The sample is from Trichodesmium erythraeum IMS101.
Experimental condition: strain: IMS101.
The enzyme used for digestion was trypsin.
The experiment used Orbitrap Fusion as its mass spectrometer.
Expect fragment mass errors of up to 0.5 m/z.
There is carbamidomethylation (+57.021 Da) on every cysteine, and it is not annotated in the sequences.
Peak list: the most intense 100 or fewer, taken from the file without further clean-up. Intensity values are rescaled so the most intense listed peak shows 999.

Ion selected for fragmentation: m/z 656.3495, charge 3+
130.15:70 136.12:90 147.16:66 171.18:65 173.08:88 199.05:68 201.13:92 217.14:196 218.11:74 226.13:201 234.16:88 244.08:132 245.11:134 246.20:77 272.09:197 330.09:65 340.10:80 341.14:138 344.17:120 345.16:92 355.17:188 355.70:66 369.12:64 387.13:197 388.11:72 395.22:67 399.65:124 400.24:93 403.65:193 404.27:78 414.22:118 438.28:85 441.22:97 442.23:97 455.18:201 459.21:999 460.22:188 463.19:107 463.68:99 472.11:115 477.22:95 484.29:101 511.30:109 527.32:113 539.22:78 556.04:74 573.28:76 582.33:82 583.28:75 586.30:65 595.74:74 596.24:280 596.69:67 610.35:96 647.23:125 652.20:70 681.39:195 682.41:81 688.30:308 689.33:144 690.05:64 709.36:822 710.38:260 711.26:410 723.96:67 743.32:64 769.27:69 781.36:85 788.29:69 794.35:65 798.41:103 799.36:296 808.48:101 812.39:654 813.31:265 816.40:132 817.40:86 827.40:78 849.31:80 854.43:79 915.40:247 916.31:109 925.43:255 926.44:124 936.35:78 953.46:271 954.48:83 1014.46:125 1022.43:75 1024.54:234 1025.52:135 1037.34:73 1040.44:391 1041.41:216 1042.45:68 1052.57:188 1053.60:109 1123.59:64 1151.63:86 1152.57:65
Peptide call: VVREPQPFVVQGGDPQSK
ID confidence: very strong
Other contenders: none
Theoretical neutral mass: 1966.0272 Da | Mass error: -0.3 ppm | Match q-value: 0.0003 | Organism: Trichodesmium erythraeum | Measured neutral mass: 1966.027 Da | Residues the ladder does not order: P5-Q6, G12-D14, P15-Q16
Fragment assignments:
130.15 y1-NH3+
147.16 y1+
171.18 a2+
199.05 b2+
234.16 y2+
344.17 y3-H2O+
355.17 b3+
403.65 b7++
441.22 y4-H2O+
442.23 y4-NH3+
459.21 y4+
460.22 y4+ isotope
477.22 b8++
484.29 b4+
681.39 a6+
688.30 y7+
689.33 y7+ isotope
709.36 b6+
710.38 b6+ isotope
794.35 b15-H2O++
799.36 y8-NH3+
816.40 y8+
817.40 y8+ isotope
915.40 y9+
916.31 y9+ isotope
953.46 b8+
954.48 b8+ isotope
1014.46 y10+
1052.57 b9+
1053.60 b9+ isotope
1151.63 b10+
1152.57 b10+ isotope